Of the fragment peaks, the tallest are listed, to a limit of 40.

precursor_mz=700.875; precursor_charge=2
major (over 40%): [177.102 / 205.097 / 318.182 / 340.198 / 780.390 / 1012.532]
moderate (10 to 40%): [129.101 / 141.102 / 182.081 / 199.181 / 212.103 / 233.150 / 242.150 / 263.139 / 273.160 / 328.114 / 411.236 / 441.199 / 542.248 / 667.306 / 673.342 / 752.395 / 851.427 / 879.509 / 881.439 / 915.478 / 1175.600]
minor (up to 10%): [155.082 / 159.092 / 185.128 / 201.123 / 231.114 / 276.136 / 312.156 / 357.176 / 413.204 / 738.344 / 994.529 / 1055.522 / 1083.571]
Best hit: GFLAPGGKPDDITL [99%]
Formula: C64H101N15O20 | Cleavages seen: 7 of 13 | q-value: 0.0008 | Taxon: Caenorhabditis elegans | Measured neutral mass: 1399.735 Da | Termini: one end was not made by the enzyme | Stretches of unproven order: G1-F2, G6-K8, P9-D11, T13-L14
Assignments: y2 (233.150), y6 (673.342), y9 (915.478), y10 (1012.532), y11 (1083.571), b2 (205.097), b3 (318.182), b11 (1055.522), y10-H2O (994.529), a2 (177.102), PG internal (155.082), LA internal (185.128), PGG internal (212.103), PDD internal (328.114), PGGK internal (340.198), PDDI internal (441.199), PDDIT internal (542.248)

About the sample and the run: The sample analysed here came from Caenorhabditis elegans. Sample details: strain: syp-4::ha(ie29); gfp::cosa-1(meIs8); genotype: HA-tagged SYP-4, GFP-tagged COSA-1; material: meiotic nuclei from germline; time: young adult (48 hours after L1); medium: peptone-enriched nematode growth medium with E. coli OP50; treatment: bait: anti-HA antibody (SYP-4::HA); extract: anti-HA immunoprecipitation, in-gel digestion. The protease here was chymotrypsin.